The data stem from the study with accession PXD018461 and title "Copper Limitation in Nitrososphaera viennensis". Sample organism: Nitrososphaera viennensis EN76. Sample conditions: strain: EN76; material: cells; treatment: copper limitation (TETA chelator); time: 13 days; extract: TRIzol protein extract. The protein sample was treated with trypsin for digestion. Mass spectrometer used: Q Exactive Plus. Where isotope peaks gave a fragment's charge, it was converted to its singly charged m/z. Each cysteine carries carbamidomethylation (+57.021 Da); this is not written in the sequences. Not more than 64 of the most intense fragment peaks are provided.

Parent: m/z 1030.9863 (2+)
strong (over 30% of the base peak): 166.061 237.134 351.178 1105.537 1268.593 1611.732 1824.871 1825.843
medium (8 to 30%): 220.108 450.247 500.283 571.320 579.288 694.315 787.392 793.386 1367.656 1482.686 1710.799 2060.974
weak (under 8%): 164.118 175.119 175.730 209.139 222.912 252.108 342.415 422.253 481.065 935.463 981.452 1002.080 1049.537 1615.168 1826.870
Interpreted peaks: 175.119 y1 | 500.283 y4 | 571.320 y5 | 787.392 y7 | 1105.537 y10 | 1268.593 y11 | 1367.656 y12 | 1482.686 y13 | 1611.732 y14 | 1710.799 y15 | 981.452 y17 2+ | 237.134 b2 | 351.178 b3 | 450.247 b4 | 579.288 b5 | 694.315 b6 | 793.386 b7 | 209.139 a2 | 422.253 a4 | 2060.974 p | 252.108 internal-HN
Ranking:
- VHNVEDVYGNFSEAPVER, very strong
Elemental formula: C90H133N25O31 | Theoretical neutral mass: 2059.9599 Da | Share of listed intensity explained: 78% | Backbone bonds with an ion: 12 of 17 | From protein: Putative FAD-dependent, fixCX-like electron-transfer flavoprotein (fixC, A0A060HIH7) | Position in protein: 59-76 | Taxon: Nitrososphaera viennensis | Precursor neutral mass: 2059.958 Da